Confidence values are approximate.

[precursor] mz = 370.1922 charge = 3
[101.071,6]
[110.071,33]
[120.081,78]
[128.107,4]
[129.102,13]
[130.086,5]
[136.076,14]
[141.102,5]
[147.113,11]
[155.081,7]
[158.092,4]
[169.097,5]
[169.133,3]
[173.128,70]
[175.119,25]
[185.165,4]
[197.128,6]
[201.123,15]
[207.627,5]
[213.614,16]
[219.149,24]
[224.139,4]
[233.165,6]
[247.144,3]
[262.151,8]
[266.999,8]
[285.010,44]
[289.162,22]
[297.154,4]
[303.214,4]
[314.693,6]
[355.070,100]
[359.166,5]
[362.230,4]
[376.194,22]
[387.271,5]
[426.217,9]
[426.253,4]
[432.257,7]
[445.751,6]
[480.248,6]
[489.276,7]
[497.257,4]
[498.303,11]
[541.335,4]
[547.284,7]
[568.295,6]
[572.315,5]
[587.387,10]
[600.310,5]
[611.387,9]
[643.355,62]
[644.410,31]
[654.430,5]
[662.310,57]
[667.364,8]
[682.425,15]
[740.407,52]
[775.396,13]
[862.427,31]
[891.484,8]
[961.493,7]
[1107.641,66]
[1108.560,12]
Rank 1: FVSIDDEKR
Match confidence: almost certain, 99%
Elemental formula: C48H77N13O17
Precursor mass error: -1.1 ppm
Share of listed intensity explained: 26%
Neutral mass: 1107.555 Da
Fragment matches: immonium F (120.081); y_1-NH3 (158.092); y_1 (175.119); y_3-H2O²⁺ (207.627); a_2 (219.149); b_2 (247.144); y_2 (303.214); y_3 (432.257); y_4 (547.284); y_5 (662.310); y_6 (775.396); y_7 (862.427); y_8 (961.493); precursor (1108.560)

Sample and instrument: Taxon: Nicotiana benthamiana. Sample details: material: leaf nuclear fractions and isolated Cajal bodies; extract: fluorescence-activated sorted nuclei and particles, crosslink reversed; method: label-free, Orbitrap Exploris 480, top20 HCD; pooled peak list. Proteins were cut into peptides with trypsin. Fragments with a clear isotope pattern were recalculated as singly charged ions.